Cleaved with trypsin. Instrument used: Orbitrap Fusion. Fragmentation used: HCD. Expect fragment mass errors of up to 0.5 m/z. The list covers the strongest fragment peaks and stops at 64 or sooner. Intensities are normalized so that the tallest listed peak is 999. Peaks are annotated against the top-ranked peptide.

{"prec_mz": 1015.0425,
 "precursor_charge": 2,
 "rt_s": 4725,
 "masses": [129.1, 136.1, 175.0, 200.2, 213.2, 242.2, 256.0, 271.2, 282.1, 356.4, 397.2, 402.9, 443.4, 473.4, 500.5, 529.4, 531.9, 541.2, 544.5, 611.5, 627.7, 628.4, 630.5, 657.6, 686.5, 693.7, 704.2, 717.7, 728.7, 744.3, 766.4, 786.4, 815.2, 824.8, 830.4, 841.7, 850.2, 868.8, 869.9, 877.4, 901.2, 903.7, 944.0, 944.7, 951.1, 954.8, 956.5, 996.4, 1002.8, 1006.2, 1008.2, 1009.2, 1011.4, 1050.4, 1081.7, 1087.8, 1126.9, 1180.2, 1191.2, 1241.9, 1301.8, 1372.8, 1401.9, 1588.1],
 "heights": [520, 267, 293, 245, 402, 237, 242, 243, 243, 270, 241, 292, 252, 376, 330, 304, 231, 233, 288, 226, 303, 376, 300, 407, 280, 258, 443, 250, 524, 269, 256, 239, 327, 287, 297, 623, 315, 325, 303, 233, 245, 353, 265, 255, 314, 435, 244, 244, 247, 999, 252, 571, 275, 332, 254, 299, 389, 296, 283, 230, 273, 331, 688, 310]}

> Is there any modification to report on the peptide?
Yes. On the peptide: carbamidomethylation on C7.

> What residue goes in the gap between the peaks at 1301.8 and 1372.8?
The residue matching the gap of 71.0 is alanine (A), residue mass 71.0.

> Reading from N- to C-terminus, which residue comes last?
R, that is, arginine.

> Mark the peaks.
473.4 (y4), 544.5 (y5), 657.6 (y6), 728.7 (y7), 841.7 (y8), 954.8 (y9), 1126.9 (y11), 1241.9 (y12), 1401.9 (y13), 1588.1 (y15), 951.1 (y18++), 242.2 (b2), 628.4 (b6), 903.7 (b8), 1301.8 (b12), 1372.8 (b13), 611.5 (b6-NH3), 956.5 (b9-H2O), 1006.2 (precursor-H2O++)

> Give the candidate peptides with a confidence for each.
KLEAGEC[+57.0215]DATLLALAGLQR (confidence 0.99)

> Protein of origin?
Porphobilinogen deaminase (hemC, A0AAX3WET6), residues 160 to 178.

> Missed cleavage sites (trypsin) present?
The count is 1, after K1.

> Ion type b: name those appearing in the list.
b2, b6, b8, b12 and b13.